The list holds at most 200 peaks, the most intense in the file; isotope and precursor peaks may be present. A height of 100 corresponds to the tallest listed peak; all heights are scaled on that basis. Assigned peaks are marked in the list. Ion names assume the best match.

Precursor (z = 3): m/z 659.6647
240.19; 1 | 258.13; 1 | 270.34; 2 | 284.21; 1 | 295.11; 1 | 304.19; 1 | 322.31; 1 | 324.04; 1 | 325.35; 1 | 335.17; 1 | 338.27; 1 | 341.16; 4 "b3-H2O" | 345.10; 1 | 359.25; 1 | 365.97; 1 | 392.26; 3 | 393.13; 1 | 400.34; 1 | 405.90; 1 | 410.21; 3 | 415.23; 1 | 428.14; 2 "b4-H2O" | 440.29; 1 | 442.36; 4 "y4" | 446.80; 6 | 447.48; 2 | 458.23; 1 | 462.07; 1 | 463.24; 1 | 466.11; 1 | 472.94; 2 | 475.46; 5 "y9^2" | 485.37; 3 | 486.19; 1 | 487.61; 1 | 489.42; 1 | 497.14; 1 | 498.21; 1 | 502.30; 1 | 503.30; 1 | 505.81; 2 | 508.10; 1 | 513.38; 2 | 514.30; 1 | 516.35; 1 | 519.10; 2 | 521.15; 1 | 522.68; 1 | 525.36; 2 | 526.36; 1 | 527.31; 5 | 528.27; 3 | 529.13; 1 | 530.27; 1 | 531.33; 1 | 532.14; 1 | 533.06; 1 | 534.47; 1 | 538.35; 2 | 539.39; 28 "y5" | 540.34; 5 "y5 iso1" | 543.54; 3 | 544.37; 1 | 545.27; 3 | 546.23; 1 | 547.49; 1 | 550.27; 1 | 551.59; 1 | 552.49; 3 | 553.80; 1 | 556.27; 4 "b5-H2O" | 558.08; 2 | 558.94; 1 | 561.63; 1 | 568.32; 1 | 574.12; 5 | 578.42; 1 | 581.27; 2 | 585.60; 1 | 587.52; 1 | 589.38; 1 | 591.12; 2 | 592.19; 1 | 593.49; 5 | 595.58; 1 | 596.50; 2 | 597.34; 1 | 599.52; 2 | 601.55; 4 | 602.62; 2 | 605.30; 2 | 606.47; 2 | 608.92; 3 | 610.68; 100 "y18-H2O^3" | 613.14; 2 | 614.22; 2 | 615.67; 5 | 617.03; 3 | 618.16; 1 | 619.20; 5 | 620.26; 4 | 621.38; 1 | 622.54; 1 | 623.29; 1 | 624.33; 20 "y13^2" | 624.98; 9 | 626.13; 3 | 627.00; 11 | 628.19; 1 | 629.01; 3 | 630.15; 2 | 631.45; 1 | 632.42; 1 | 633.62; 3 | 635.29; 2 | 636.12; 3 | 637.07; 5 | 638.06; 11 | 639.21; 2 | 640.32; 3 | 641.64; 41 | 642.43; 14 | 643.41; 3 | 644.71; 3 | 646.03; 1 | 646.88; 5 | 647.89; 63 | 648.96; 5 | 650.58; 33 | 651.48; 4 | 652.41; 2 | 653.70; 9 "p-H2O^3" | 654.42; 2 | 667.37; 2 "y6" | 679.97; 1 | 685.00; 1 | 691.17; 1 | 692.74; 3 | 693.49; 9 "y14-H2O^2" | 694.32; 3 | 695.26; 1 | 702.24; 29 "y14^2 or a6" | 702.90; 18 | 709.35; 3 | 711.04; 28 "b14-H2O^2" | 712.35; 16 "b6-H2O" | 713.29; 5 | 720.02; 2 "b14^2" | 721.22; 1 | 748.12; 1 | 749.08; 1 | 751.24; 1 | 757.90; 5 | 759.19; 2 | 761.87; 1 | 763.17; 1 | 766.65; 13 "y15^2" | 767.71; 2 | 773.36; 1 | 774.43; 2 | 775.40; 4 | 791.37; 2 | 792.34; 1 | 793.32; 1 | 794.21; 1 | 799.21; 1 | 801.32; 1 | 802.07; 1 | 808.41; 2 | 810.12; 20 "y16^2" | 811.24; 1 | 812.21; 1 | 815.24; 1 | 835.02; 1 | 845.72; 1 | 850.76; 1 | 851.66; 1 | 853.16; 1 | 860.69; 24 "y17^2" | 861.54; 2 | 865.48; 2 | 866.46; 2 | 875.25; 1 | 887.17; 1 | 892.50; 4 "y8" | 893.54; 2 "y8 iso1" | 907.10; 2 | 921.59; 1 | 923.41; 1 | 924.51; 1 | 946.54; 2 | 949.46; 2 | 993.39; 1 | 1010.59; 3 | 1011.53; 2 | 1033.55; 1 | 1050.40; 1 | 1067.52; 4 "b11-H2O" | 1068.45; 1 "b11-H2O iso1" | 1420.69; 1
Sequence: EQTSQRPGGSGPQQPPPTK
Assignment confidence: 99%
Precursor error: +0.6 ppm
Species: Mus musculus
Measured neutral mass: 1975.972 Da
Order not fixed by the main ion series: E1-Q2, Q5-R6, P7-S10, P12-Q13, P16-K19

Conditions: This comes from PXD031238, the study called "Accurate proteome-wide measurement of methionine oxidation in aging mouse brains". The sample was sourced from Mus musculus. Recorded for this sample: strain: C57BL/6; material: brain cortex. Protease used: trypsin. Fragmentation was carried out by CID, with Orbitrap Fusion Lumos as the instrument. Low-resolution MS/MS; allow 0.5 m/z on fragment masses.